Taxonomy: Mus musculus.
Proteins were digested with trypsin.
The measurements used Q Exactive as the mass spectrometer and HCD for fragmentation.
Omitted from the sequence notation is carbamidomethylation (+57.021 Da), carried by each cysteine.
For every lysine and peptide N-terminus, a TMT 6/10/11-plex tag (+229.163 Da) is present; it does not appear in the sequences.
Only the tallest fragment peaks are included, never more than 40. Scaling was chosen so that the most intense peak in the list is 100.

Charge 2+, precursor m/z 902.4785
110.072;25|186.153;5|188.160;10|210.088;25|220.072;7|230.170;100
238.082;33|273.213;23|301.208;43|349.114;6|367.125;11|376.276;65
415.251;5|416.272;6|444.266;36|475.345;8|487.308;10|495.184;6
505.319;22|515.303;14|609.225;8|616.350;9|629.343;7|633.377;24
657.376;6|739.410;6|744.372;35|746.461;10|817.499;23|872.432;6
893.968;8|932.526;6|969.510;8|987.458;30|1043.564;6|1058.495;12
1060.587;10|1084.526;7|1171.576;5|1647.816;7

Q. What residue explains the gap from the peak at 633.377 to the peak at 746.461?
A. Between the peaks lies a gap of 113.084, matching leucine or isoleucine (L/I), for which the residue mass is 113.084.

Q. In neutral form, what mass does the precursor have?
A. The value is 1802.942 Da, the product of (m/z − 1.00728) and 2.

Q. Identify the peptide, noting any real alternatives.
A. AE(me)ANDQDAIQEK (confidence 0.90)

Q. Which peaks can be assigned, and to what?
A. 230.170 cleaved tag | 273.213 a1 | 301.208 b1 | 376.276 y1 | 416.272 a2 | 444.266 b2 | 487.308 a3 | 505.319 y2 | 515.303 b3 | 616.350 y3-17 | 629.343 b4 | 633.377 y3 | 744.372 b5 | 746.461 y4 | 817.499 y5 | 872.432 b6 | 893.968 p-17^2 | 932.526 y6 | 987.458 b7 | 1043.564 y7-17 | 1058.495 b8 | 1060.587 y7 | 1171.576 b9

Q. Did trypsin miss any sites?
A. No, none.